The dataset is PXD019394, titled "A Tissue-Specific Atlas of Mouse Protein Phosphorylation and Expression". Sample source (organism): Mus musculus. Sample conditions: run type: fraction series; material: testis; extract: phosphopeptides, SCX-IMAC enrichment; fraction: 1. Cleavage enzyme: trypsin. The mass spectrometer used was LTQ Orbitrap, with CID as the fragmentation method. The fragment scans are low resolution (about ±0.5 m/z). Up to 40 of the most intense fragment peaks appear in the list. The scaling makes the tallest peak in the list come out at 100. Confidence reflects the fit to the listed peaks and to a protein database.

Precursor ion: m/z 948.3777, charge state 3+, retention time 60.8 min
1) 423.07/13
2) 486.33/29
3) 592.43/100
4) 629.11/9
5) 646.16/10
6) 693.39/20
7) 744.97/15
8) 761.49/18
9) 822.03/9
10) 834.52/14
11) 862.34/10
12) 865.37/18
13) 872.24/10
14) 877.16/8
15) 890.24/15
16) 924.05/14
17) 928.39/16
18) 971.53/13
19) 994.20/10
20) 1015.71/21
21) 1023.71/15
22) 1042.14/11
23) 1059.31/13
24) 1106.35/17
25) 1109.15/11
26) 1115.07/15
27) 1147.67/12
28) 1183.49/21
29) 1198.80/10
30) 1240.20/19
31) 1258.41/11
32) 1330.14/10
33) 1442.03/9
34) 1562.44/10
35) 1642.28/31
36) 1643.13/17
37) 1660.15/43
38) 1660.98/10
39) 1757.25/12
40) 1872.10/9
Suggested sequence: (-17.03)-QFDEES(+79.97)LESFS(+79.97)SMPDPIDPTTVTK, 30%; (-17.03)-QFDEES(+79.97)LES(+79.97)FSSMPDPIDPTTVTK, 25%; (-17.03)-QFDEESLES(+79.97)FS(+79.97)SMPDPIDPTTVTK, 15%; (-17.03)-QFDEES(+79.97)LESFSS(+79.97)MPDPIDPTTVTK, 10%; something unlisted, 20%
Measured neutral mass: 2842.111 Da
What each peak is for the leading candidate:
mz,ion
646.16,y6
761.49,y7
971.53,y9
486.33,y9(2+)
1183.49,y11
592.43,y11(2+)
1106.35,y19(2+)
1660.15,b13
1757.25,b14
1042.14,b17(2+)
1147.67,b19(2+)
1198.80,b20(2+)
1258.41,b10-17
1562.44,b13-98
1642.28,b13-18
1643.13,b13-18 isotope
1660.98,b13 isotope